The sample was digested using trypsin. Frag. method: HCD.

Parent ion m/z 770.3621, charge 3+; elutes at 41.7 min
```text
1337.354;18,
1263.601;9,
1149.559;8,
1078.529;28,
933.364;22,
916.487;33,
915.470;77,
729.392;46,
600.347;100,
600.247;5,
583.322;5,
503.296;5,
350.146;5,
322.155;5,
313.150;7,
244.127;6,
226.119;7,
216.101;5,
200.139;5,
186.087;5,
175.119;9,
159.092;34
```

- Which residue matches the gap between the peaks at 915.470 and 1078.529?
  The step is 163.059; tyrosine (Y) has residue mass 163.063 and matches it.

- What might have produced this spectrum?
  DKC[Carbamidomethyl]EQSANLNAYWEPNTLR
Posterior probability: 99%

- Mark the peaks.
  600.347: y5 | 915.470: y7 | 729.392: y6 | 159.092: imm. W | 1078.529: y8 | 933.364: b8 | 175.119: y1 | 1263.601: y10 | 1149.559: y9 | 226.119: b2-H2O | 313.150: internal-PNT | 244.127: b2 | 583.322: y5-NH3 | 186.087: internal-AN | 503.296: y4

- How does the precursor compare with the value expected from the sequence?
  A theoretical m/z of 770.3587 puts the error at +4.4 ppm.

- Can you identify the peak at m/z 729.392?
  The peak at m/z 729.392 is assigned to y6, which represents the last 6 residues (EPNTLR), charge 1+.

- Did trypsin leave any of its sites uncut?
  1 altogether: after K2.